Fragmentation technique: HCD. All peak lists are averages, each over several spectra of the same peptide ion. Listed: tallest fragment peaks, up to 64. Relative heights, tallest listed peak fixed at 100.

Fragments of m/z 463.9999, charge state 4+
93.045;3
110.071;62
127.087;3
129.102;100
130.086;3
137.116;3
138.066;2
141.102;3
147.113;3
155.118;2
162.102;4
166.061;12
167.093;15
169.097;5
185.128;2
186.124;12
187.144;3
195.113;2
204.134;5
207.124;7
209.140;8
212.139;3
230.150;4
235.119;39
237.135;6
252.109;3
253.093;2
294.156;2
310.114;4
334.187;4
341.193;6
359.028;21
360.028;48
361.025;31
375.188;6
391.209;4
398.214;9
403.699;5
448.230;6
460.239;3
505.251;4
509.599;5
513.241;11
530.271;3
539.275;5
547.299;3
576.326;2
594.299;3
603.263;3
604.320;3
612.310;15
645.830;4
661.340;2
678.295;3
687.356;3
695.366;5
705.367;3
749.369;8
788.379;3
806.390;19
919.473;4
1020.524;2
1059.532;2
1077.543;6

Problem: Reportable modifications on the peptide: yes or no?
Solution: Yes. To report: carbamidomethylation on H15.

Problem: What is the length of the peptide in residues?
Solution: Residues: 17.

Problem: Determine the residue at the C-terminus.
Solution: Lysine, i.e. K.

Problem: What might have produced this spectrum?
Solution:
- TKPHVNVGTIGHVDH[+57.0215]GK, 0.85
- TKPHVNVGTIGHVD[+57.0215]HGK, 0.10
Too few site-determining ions to place the modification firmly.

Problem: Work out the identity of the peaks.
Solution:
m/z 147.113: y1
m/z 204.134: y2
m/z 398.214: y3
m/z 513.241: y4
m/z 612.310: y5
m/z 749.369: y6
m/z 375.188: y6^2
m/z 806.390: y7
m/z 403.699: y7^2
m/z 919.473: y8
m/z 460.239: y8^2
m/z 1020.524: y9
m/z 1077.543: y10
m/z 539.275: y10^2
m/z 645.830: y12^2
m/z 695.366: y13^2
m/z 509.599: y14^3
m/z 230.150: b2
m/z 129.102: y1-H2O
m/z 130.086: y1-NH3
m/z 186.124: y2-H2O
m/z 594.299: y5-H2O
m/z 788.379: y7-H2O
m/z 1059.532: y10-H2O
m/z 530.271: y10-H2O^2
m/z 212.139: b2-H2O
m/z 294.156: internal GHV
m/z 334.187: internal PHV
m/z 448.230: internal PHVN
m/z 547.299: internal PHVNV
m/z 604.320: internal PHVNVG
m/z 110.071: H immonium

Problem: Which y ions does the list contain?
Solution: y1, y2, y3, y4, y5, y6, y7, y8, y9, y10, y12, y13 and y14.

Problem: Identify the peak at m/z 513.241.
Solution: The peak at m/z 513.241 is the ion y4, which here means the last 4 residues (DHGK), charge 1+.

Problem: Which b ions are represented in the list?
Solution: b2.

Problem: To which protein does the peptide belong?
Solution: Elongation factor Tu 2 (tufB, P0CE48), residues 9 to 25 (shared; other genes: 1).